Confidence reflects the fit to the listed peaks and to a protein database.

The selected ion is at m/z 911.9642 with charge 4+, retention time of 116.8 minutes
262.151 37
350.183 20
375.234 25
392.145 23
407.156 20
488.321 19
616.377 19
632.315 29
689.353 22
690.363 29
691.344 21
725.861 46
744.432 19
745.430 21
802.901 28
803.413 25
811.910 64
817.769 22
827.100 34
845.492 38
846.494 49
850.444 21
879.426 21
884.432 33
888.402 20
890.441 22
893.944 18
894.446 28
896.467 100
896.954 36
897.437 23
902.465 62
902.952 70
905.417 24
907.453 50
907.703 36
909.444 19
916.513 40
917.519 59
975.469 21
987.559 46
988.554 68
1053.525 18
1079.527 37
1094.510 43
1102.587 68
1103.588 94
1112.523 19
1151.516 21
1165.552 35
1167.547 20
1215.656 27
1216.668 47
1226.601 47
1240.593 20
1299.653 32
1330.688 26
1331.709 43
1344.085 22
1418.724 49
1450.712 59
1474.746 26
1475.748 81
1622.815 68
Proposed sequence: GTM(ox)KLELAQYREVAAFAQFGSDLDAATQQLLSR (probable, 90%)
Elemental formula: C159H254N44O52S
Calculated monoisotopic mass: 3643.8304 Da
Protein: ATP synthase F(1) complex subunit alpha, mitochondrial (ATP5F1A, P25705)
Location: 431-463
Organism: Homo sapiens
Observed mass: 3643.828 Da
Order not shown by the fragments: G1-F19, G20-S21, S32-R33
Explained peaks: 262.151 (y2), 375.234 (y3), 407.156 (int(FGSD)), 488.321 (y4), 616.377 (y5), 744.432 (y6), 802.901 (y15-NH3²⁺), 845.492 (y7), 902.465 (y17-NH3²⁺), 907.453 (p-H2O⁴⁺), 907.703 (p-NH3⁴⁺), 916.513 (y8), 987.559 (y9), 1102.587 (y10), 1103.588 (y10+i), 1215.656 (y11), 1330.688 (y12), 1418.724 (b12-H2O), 1474.746 (y14)

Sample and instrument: The sample under study is from Homo sapiens. Sample conditions: material: colon mucosal biopsy (sigmoid colon); clinical group: healthy; treatment: formalin-fixed paraffin-embedded; time: 0 min before stabilization; method: label-free nanoLC-MS/MS, Q Exactive Plus, positive HCD. MS2 fragmentation method: HCD.